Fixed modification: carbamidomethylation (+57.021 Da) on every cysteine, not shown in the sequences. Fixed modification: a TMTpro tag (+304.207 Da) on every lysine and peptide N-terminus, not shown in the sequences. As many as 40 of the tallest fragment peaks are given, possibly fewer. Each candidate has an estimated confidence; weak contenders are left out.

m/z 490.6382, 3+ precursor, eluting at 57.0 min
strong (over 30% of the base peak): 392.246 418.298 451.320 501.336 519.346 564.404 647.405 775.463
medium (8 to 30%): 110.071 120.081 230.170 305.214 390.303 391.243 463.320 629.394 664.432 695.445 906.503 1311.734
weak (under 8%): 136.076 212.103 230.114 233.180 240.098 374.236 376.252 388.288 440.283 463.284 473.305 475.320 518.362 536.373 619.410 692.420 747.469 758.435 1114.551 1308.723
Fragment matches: {"y1": 451.320, "y2": 564.404, "y3": 695.445, "b1": 418.298, "b2": 519.346, "b3": 647.405, "b4": 775.463, "b5": 906.503, "b2-H2O": 501.336, "b3-H2O": 629.394, "b4-NH3": 758.435, "a1": 390.303, "a3": 619.410, "a4": 747.469, "TQ-H2O internal": 212.103, "TQ internal": 230.114, "whole tag": 305.214}
Candidate sequences:
1) LTQQMIK - almost certain
Modifications: only the fixed ones; Theoretical neutral mass: 1468.8933 Da; Mass error: -0.3 ppm; Share of listed intensity explained: 71%; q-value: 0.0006; Protein: Rho-associated protein kinase 2 (Rock2, Q62868); Location: 1077-1083; Species: Rattus norvegicus; Residues whose order the peaks leave open: none

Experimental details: The sample material stems from Rattus norvegicus. The protease used was trypsin. Recorded on Q Exactive HF.